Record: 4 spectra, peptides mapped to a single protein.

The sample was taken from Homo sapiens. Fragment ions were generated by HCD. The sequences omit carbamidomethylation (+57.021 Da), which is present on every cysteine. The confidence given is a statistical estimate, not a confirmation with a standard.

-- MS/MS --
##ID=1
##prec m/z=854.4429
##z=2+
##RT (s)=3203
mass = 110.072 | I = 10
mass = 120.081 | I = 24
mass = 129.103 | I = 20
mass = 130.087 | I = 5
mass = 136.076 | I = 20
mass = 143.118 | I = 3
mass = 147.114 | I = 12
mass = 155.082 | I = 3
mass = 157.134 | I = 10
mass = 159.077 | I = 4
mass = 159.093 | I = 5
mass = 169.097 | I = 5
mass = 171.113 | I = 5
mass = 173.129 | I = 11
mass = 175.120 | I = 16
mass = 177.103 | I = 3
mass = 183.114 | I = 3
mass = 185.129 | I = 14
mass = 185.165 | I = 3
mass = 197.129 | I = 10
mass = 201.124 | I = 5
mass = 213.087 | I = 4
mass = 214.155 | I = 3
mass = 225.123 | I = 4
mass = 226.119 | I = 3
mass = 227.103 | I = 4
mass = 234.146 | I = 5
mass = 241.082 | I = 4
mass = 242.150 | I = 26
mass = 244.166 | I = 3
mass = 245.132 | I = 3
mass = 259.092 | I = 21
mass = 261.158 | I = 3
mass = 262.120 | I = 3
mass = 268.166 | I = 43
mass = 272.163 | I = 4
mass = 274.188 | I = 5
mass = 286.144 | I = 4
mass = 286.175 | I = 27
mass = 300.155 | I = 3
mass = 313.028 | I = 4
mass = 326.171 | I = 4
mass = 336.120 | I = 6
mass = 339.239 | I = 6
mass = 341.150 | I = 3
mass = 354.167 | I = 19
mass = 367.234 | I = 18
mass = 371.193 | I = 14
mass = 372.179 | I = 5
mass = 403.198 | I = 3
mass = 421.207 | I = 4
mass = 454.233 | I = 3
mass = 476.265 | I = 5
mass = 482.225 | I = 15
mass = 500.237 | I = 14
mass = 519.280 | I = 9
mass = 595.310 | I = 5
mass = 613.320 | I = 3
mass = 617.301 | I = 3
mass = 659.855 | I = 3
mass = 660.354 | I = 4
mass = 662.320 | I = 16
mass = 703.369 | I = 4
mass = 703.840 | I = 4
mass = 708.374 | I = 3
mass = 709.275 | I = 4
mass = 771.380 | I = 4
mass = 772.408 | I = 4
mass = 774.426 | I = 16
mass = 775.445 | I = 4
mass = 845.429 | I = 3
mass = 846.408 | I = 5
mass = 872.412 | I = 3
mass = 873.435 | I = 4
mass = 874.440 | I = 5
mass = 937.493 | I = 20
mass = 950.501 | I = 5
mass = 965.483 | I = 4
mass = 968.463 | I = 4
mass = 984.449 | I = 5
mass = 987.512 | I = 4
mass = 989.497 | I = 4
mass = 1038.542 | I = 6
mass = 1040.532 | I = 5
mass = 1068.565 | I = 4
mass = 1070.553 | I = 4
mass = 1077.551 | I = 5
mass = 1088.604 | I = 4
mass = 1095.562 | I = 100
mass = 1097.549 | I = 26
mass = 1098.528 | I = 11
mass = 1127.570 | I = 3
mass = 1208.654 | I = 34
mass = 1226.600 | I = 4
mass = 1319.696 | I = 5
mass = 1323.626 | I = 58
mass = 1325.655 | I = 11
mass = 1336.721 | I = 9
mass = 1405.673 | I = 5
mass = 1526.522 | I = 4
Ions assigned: 175.120 y1, 274.188 y2, 476.265 y4, 774.426 y7, 937.493 y8, 1038.542 y9, 1095.562 y10, 1208.654 y11, 1336.721 y12, 259.092 b2, 372.179 b3, 500.237 b4, 613.320 b5, 771.380 b7, 1077.551 y10-H2O, 1319.696 y12-NH3, 659.855 y12-H2O++, 241.082 b2-H2O, 354.167 b3-H2O, 482.225 b4-H2O, 595.310 b5-H2O, 845.429 prec-H2O++, 272.163 internal IGT, 371.193 internal ELQ, 136.076 immonium Y, 660.354 y12-H2O++ M+1
Interpretation: EELQIGTYANIAMVR
Confidence: 99%
Competing matches: none

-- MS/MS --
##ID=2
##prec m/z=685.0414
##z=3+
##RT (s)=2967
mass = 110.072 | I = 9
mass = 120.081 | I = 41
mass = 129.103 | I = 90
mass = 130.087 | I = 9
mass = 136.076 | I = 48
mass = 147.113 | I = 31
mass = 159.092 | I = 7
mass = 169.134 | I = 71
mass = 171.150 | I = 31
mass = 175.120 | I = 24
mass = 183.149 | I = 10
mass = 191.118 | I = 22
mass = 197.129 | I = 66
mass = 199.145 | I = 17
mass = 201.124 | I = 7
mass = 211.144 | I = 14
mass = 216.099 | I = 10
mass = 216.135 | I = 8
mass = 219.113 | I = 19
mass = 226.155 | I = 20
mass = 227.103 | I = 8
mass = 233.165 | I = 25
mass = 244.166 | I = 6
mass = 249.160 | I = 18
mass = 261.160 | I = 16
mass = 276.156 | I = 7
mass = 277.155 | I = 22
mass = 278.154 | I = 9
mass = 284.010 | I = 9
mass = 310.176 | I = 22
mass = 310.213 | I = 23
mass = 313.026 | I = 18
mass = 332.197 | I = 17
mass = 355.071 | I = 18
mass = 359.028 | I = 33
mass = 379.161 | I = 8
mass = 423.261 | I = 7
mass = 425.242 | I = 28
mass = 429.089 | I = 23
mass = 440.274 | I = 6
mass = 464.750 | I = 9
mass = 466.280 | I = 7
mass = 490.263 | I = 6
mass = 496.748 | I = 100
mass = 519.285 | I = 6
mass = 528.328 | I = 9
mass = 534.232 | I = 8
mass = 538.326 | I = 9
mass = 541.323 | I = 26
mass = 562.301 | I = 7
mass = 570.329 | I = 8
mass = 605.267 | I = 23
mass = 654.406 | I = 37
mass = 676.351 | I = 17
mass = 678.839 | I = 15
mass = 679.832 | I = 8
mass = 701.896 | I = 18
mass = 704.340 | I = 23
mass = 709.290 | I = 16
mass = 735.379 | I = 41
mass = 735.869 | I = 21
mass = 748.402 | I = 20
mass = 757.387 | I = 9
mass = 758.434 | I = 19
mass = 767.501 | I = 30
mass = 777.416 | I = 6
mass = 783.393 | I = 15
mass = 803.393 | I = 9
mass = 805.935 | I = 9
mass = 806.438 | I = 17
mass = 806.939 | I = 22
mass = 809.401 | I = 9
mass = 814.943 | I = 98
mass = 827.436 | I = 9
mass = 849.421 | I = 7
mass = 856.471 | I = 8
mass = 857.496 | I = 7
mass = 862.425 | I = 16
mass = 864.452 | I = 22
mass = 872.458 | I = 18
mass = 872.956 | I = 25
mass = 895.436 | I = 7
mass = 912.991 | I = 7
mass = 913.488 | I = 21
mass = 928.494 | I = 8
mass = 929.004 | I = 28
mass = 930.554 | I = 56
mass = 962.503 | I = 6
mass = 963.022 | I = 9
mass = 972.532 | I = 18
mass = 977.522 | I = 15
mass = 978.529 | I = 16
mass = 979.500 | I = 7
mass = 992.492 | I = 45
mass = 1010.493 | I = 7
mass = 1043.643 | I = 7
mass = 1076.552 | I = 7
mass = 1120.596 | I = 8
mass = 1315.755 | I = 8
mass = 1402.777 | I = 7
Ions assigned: 175.120 y1, 440.274 y3, 541.323 y4, 654.406 y5, 767.501 y6, 930.554 y7, 1043.643 y8, 1315.755 y11, 1402.777 y12, 701.896 y12++, 814.943 y14++, 872.458 y15++, 929.004 y16++, 978.529 y17++, 197.129 b2, 310.213 b3, 425.242 b4, 1010.493 b10, 805.935 y14-H2O++, 806.438 y14-NH3++, 169.134 a2, 110.072 immonium H, 136.076 immonium Y, 806.939 y14-NH3++ M+1, 872.956 y15++ M+1
Interpretation: PVIDPESGNTLYILTHKR
Confidence: 99%
Competing matches: none

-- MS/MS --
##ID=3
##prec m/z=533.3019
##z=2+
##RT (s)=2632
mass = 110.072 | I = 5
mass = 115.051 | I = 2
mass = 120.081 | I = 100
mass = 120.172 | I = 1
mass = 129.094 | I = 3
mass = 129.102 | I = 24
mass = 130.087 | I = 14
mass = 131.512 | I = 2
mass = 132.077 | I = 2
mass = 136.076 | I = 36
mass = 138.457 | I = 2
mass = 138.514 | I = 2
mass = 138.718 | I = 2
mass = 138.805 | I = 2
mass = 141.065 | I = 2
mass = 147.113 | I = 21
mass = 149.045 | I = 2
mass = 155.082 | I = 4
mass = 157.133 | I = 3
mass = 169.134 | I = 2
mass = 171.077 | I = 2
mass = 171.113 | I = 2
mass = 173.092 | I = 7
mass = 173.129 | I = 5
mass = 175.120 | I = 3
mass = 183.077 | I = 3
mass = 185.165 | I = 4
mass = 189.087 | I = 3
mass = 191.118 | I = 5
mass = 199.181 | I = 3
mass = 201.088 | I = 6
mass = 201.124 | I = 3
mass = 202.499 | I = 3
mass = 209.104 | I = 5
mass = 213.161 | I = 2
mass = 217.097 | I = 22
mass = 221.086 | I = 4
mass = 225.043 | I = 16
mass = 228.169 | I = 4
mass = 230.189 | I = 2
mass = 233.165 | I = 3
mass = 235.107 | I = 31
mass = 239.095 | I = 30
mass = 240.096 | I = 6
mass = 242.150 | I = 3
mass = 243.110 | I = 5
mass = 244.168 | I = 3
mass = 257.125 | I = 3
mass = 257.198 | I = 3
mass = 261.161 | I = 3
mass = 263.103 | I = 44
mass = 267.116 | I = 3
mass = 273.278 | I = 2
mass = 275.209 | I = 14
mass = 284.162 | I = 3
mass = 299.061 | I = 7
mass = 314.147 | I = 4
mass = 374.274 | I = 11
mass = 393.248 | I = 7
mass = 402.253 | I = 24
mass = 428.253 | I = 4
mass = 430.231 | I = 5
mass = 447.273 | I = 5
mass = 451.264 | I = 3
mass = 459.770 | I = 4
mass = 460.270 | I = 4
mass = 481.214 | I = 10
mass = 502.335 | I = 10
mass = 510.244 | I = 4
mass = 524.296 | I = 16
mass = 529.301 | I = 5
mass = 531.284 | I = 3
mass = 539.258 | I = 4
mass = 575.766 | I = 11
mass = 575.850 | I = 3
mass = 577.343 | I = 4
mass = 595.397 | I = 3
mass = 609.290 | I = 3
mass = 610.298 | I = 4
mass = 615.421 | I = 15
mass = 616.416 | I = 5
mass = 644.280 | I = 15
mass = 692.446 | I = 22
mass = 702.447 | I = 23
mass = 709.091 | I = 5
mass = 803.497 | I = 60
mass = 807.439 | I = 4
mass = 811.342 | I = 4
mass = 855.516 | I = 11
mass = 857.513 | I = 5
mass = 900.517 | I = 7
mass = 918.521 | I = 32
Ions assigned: 147.113 y1, 275.209 y2, 374.274 y3, 502.335 y4, 615.421 y5, 702.447 y6, 803.497 y7, 402.253 y7++, 918.521 y8, 459.770 y8++, 263.103 b2, 129.102 y1-H2O, 130.087 y1-NH3, 257.198 y2-H2O, 393.248 y7-H2O++, 900.517 y8-H2O, 235.107 a2, 524.296 prec-H2O++, 171.077 internal TS-H2O, 173.129 internal SL-CO, 189.087 internal TS, 201.124 internal SL, 228.169 internal VK, 242.150 internal LQ, 428.253 internal SLQV, 430.231 internal TSLQ, 120.081 immonium F, 460.270 y8++ M+1
Interpretation: FDTSLQVKK
Confidence: 99%
Competing matches: none

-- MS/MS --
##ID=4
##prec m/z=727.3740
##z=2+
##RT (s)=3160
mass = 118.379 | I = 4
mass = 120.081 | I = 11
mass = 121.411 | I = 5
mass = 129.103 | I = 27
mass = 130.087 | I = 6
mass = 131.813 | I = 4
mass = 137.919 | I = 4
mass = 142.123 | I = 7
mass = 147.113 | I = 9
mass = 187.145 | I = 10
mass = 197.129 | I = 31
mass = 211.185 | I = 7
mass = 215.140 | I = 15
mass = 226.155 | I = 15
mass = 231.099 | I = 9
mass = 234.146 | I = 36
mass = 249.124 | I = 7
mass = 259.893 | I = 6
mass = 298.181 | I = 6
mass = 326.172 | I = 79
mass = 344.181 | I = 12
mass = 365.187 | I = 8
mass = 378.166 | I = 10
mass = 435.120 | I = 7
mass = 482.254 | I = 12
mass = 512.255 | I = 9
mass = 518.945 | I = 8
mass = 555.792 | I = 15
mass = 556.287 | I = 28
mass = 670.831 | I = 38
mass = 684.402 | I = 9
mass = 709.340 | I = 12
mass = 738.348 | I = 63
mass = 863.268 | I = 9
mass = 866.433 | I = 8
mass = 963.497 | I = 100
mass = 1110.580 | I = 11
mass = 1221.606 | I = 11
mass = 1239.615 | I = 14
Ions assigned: 147.113 y1, 234.146 y2, 365.187 y3, 512.255 y4, 738.348 y6, 866.433 y7, 963.497 y8, 482.254 y8++, 1110.580 y9, 555.792 y9++, 1239.615 y10, 670.831 y11++, 215.140 b2, 344.181 b3, 129.103 y1-H2O, 130.087 y1-NH3, 1221.606 y10-H2O, 197.129 b2-H2O, 326.172 b3-H2O, 187.145 a2, 226.155 internal PK, 231.099 internal TE, 378.166 internal TEF, 120.081 immonium F
Interpretation: ITEFPKPEFMSK
Confidence: 99%
Competing matches: none

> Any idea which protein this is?
5'-AMP-activated protein kinase subunit gamma-1 (PRKAG1, P54619).

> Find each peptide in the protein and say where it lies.
FDTSLQVKK (51-59), PVIDPESGNTLYILTHKR (154-171), ITEFPKPEFMSK (180-191), EELQIGTYANIAMVR (194-208).

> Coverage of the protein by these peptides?
Covered residues: 54/331 (16%).